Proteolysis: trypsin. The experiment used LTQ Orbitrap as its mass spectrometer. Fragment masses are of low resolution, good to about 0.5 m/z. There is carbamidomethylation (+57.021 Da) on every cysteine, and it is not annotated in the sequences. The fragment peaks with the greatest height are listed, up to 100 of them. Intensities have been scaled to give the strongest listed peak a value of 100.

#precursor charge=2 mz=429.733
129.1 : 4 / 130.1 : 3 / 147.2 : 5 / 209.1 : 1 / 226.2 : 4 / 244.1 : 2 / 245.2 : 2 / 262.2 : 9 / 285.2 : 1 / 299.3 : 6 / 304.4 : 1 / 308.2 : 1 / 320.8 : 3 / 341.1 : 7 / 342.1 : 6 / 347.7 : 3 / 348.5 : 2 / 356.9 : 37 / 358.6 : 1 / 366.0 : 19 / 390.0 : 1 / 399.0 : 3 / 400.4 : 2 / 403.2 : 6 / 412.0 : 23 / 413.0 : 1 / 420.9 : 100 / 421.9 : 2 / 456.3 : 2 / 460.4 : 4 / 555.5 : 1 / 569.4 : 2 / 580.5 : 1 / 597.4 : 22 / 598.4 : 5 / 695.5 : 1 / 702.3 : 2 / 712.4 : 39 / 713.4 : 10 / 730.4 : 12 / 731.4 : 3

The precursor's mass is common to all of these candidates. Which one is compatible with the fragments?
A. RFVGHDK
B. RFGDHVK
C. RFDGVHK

RFVGHDK, candidate A. Matches among the b and y ions: 13 for A, 6 for B and 6 for C.

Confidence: 99%
Marked peaks: 147.2 -> y1, 244.1 -> y2-H2O, 262.2 -> y2, 299.3 -> b5^2+, 356.9 -> b6^2+, 403.2 -> b3, 420.9 -> p-H2O^2+, 460.4 -> b4, 597.4 -> b5, 598.4 -> b5 isotope, 712.4 -> b6, 713.4 -> b6 isotope